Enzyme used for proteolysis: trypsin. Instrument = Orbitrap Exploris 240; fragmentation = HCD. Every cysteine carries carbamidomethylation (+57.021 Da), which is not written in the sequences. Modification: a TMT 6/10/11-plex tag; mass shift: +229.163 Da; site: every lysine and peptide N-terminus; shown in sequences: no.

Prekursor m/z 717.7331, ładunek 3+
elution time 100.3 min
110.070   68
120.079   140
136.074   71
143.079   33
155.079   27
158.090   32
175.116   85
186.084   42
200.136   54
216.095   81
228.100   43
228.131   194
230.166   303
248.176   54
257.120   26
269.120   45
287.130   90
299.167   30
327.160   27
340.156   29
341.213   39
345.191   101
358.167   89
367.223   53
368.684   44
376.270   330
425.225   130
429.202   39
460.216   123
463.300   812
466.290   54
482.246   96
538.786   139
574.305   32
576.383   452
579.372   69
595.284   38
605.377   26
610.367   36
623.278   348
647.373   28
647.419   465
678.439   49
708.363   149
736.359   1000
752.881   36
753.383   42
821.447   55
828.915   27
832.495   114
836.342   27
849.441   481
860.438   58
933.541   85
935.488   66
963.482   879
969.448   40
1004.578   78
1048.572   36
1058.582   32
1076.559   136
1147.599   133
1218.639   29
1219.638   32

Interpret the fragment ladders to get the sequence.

The neutral mass is 2150.177 Da for the 3+ precursor at m/z 717.7331.

y ladder (C-terminus first), start = water + proton (19.018):
y1 376.270: +357.252 = K(+229.16)
y2 463.300: +87.030 = S
y3 576.383: +113.083 = L/I
y4 647.419: +71.036 = A
y6 832.495: +185.076 = a gap that may be A + N, or G + Q (this step gives no order)
y7 933.541: +101.046 = T
y8 1004.578: +71.037 = A
How far from the last y ion to MH+? 1146.61 = a gap (residues unknown)

From a start of one proton (1.007), the b ions read from the N-terminal end:
b1 345.191: +344.184 = a mass that would fit D, after taking off the terminal +229.16
b2 460.216: +115.025 = D
b3 623.278: +163.062 = Y
b4 736.359: +113.081 = L/I
b5 849.441: +113.082 = L/I
b6 963.482: +114.041 = N
b7 1076.559: +113.077 = L/I
b8 1147.599: +71.040 = A
b9 1218.639: +71.040 = A

The steps fix [344.184]DYLLNLAAT[185.076]ALSK, where a mass stands for residues that they leave open. L stands for leucine or isoleucine, which have the same mass.

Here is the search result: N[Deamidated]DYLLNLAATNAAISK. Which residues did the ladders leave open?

344.184 Da is [TMT6plex]-N[Deamidated], whose residues add up to 344.190.
185.076 Da is NA, whose residues add up to 185.080.
The whole peptide comes to 2150.199 Da, against 2150.177 measured.

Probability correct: 99%
Peak assignments:
376.270: y(1)+
463.300: y(2)+
576.383: y(3)+
647.419: y(4)+
832.495: y(6)+
933.541: y(7)+
1004.578: y(8)+
345.191: b(1)+
460.216: b(2)+
623.278: b(3)+
736.359: b(4)+
849.441: b(5)+
963.482: b(6)+
1076.559: b(7)+
1147.599: b(8)+
1218.639: b(9)+
1058.582: y(9)-NH3+
595.284: a(3)+
708.363: a(4)+
821.447: a(5)+
935.488: a(6)+
1048.572: a(7)+
143.079: internal-AA
158.090: internal-NA-CO
186.084: internal-NA
200.136: internal-LN-CO
216.095: internal-TN
228.131: internal-LN
257.120: internal-NAA
269.120: internal-ATN-H2O
287.130: internal-ATN
299.167: internal-NLA
341.213: internal-LLN
358.167: internal-AATN
136.074: immonium Y
230.166: whole tag
1219.638: b(9)+ isotope